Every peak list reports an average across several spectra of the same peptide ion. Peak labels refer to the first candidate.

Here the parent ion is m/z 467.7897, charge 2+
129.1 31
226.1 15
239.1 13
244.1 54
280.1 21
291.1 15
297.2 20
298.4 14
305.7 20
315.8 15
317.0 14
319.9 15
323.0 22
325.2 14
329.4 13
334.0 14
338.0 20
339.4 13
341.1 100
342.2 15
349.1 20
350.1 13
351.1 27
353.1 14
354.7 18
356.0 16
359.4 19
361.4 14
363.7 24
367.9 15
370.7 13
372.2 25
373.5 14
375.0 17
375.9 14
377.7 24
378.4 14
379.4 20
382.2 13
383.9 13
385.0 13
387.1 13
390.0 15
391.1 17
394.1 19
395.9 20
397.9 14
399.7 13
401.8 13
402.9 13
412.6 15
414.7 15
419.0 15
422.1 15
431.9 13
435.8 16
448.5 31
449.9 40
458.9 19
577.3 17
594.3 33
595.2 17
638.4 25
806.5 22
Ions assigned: 129.1 is y1-H2O, 226.1 is b2, 244.1 is y2, 280.1 is b3-NH3, 297.2 is b3, 341.1 is y3, 458.9 is parent-H2O++, 577.3 is b6-NH3, 594.3 is b6, 595.2 is b6 isotope, 638.4 is y6, 806.5 is y8
Shortlist:
#1 KPAPTVPPK, 0.95
Calculated monoisotopic mass: 933.5648 Da | Share of listed intensity explained: 30% | Bond coverage: 5 of 8 | Stretches of unproven order: P4-V6, P8-K9

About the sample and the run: This sample is of Zea mays origin. The fragmentation method was HCD. MS2 resolution: low (0.5 m/z tolerance).